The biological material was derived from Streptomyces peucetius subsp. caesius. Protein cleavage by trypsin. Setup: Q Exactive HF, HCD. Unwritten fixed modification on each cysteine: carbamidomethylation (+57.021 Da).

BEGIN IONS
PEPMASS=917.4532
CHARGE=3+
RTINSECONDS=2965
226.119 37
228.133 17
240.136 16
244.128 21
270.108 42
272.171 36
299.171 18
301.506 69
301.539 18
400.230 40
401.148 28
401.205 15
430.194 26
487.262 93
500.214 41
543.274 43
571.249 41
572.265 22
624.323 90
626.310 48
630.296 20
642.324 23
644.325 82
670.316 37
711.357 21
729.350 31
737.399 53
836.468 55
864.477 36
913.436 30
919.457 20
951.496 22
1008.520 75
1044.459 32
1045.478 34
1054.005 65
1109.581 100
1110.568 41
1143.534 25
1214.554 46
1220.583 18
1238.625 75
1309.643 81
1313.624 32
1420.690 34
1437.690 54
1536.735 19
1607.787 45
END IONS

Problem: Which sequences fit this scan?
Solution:
  DKGELTPGDMVAVQAETGDVLHSGAPR, probability 99%

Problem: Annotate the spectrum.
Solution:
226.119 b2-H2O
228.133 VQ internal
244.128 b2
270.108 PGD internal
272.171 y2
299.171 AVQ internal
400.230 y4
401.148 PGDM internal
401.205 GELT internal
430.194 b4
487.262 y5
500.214 PGDMV internal
543.274 b5
571.249 PGDMVA internal
572.265 b11^2
624.323 y6
626.310 b6-H2O
644.325 b6
737.399 y7
836.468 y8
913.436 b9
919.457 y18^2
951.496 y9
1008.520 y10
1044.459 b10
1054.005 y21^2
1109.581 y11
1143.534 b11
1214.554 b12
1220.583 y12-H2O
1238.625 y12
1309.643 y13
1313.624 b13
1420.690 y14-NH3
1437.690 y14
1607.787 y16